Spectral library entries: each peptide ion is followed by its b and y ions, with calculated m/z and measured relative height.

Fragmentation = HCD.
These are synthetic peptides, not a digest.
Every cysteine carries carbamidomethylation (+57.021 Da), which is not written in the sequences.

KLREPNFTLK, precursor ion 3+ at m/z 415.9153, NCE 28
147.113	45	y1
242.186	4	b2
254.660	2	y4^2+
260.197	17	y2
264.169	3	b4^2+
360.208	4	y6^2+
361.245	8	y3
369.716	5	b6^2+
398.287	1	b3
443.251	12	b7^2+
493.775	24	b8^2+
502.780	18	y8^2+
508.313	12	y4
527.330	4	b4
550.317	14	b9^2+
559.322	100	y9^2+
622.356	5	y5
624.383	2	b5
719.409	7	y6
738.426	4	b6
986.542	4	b8

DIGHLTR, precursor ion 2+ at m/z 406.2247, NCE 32
175.119	18	y1
229.118	9	b2
263.658	41	y4^2+
276.167	14	y2
292.169	45	y5^2+
348.711	11	y6^2+
389.251	42	y3
423.199	4	b4
526.310	19	y4
583.331	100	y5

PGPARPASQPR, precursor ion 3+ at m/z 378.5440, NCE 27
155.081	6	b2
272.172	1	y2
406.230	1	y7^2+
441.749	5	y8^2+
487.262	1	y4
490.275	45	y9^2+
518.786	100	y10^2+
655.352	6	y6

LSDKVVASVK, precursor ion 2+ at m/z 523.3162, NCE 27
147.113	35	y1
201.123	15	b2
246.181	7	y2
316.150	6	b3
333.213	8	y3
365.745	13	y7^2+
404.250	15	y4
423.258	39	y8^2+
444.245	8	b4
466.774	100	y9^2+
503.319	32	y5
543.314	15	b5
602.387	45	y6
642.382	10	b6
713.419	9	b7
730.482	15	y7
800.451	13	b8
845.509	25	y8
899.520	17	b9
932.541	21	y9

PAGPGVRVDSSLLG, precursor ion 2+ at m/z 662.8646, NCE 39
169.097	90	b2
189.123	79	y2
226.119	48	b3
318.185	4	b7^2+
323.171	2	b4
367.719	2	b8^2+
380.193	5	b5
425.233	16	b9^2+
468.749	16	b10^2+
479.261	7	b6
512.265	27	b11^2+
568.807	2	b12^2+
614.338	1	y13^2+
625.349	2	b13^2+
635.362	9	b7
734.431	4	b8
846.468	6	y8
849.458	45	b9
936.490	18	b10
945.536	2	y9
1002.558	5	y10
1023.522	100	b11
1099.611	22	y11
1136.606	59	b12
1156.632	56	y12
1227.669	39	y13

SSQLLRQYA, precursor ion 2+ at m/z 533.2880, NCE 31
175.071	19	b2
253.118	15	y2
303.130	19	b3
343.203	2	b6^2+
381.177	3	y3
407.233	3	b7^2+
416.214	12	b4
537.278	46	y4
650.362	96	y5
685.399	25	b6
763.446	100	y6
813.458	34	b7
891.505	39	y7
976.521	4	b8
978.537	4	y8

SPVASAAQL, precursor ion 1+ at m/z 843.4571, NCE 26
185.092	3	b2
260.160	12	y2
284.160	17	b3
331.198	6	y3
355.198	42	b4
402.235	2	y4
442.230	32	b5
489.267	15	y5
513.267	54	b6
560.304	17	y6
584.304	100	b7
659.372	2	y7
712.362	75	b8
756.425	3	y8

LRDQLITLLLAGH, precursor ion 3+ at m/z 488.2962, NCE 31
156.077	52	y1
199.113	1	y4^2+
213.098	57	y2
255.655	4	y5^2+
257.143	5	b4^2+
270.192	2	b2
284.135	61	y3
312.197	2	y6^2+
313.685	8	b5^2+
362.721	1	y7^2+
370.227	3	b6^2+
385.219	4	b3
397.219	74	y4
420.751	22	b7^2+
477.293	4	b8^2+
510.303	67	y5
513.278	41	b4
623.388	20	y6
626.362	100	b5
724.435	41	y7
739.446	27	b6
837.519	3	y8
840.494	24	b7
953.578	17	b8
1066.662	4	b9

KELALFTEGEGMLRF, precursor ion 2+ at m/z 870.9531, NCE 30
166.086	4	y1
258.145	24	b2
322.187	7	y2
371.229	38	b3
435.271	4	y3
442.266	40	b4
555.350	51	b5
623.333	27	y5
702.419	27	b6
752.376	7	y6
788.414	16	b14^2+
803.466	9	b7
809.397	49	y7
932.509	9	b8
938.440	31	y8
1039.488	82	y9
1118.573	4	b10
1186.556	100	y10
1299.640	44	y11
1370.677	27	y12
1483.761	7	y13

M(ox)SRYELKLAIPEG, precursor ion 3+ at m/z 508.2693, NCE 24
205.082	2	y2
302.135	33	y3
415.219	1	y4
462.734	2	b7^2+
519.276	7	b8^2+
554.795	21	b9^2+
611.337	100	b10^2+
659.863	3	b11^2+
683.282	4	b5
724.384	8	b12^2+
796.366	11	b6
924.461	2	b7

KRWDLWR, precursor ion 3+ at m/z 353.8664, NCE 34
175.119	52	y1
236.145	2	b3^2+
237.645	2	y3^2+
285.203	4	b2
293.658	4	b4^2+
361.198	100	y2
466.248	56	y6^2+
471.283	1	b3
474.282	45	y3
586.310	5	b4
589.309	15	y4
775.389	6	y5

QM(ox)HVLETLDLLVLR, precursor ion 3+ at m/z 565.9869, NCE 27
175.119	7	y1
250.681	2	y4^2+
288.203	14	y2
307.223	3	y5^2+
313.160	3	b5^2+
377.681	11	b6^2+
387.271	54	y3
413.160	3	b3
421.279	2	y7^2+
428.205	22	b7^2+
484.747	5	b8^2+
500.355	71	y4
512.229	8	b4
542.261	48	b9^2+
598.803	11	b10^2+
613.440	40	y5
625.313	7	b5
728.466	100	y6
754.355	15	b6
841.551	15	y7
855.403	20	b7
942.598	12	y8
968.487	3	b8
1071.641	7	y9
1083.514	14	b9
1196.598	5	b10

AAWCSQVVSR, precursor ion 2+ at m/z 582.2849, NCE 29
143.081	8	b2
175.119	4	y1
262.151	16	y2
329.161	14	b3
361.219	18	y3
418.208	4	y7^2+
460.288	15	y4
489.191	4	b4
511.248	29	y8^2+
588.346	17	y5
675.378	81	y6
803.350	2	b7
835.409	100	y7
1021.488	22	y8

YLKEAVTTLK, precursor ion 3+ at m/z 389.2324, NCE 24
147.113	14	y1
181.126	1	y3^2+
231.650	13	y4^2+
260.197	16	y2
267.650	1	b4^2+
277.155	7	b2
281.184	3	y5^2+
303.168	5	b5^2+
352.703	2	b6^2+
361.245	21	y3
403.226	2	b7^2+
405.250	2	b3
445.271	32	y8^2+
462.292	100	y4
501.813	32	y9^2+
534.292	5	b4
561.361	10	y5
605.329	47	b5
632.398	7	y6
704.398	10	b6
761.440	17	y7
805.445	1	b7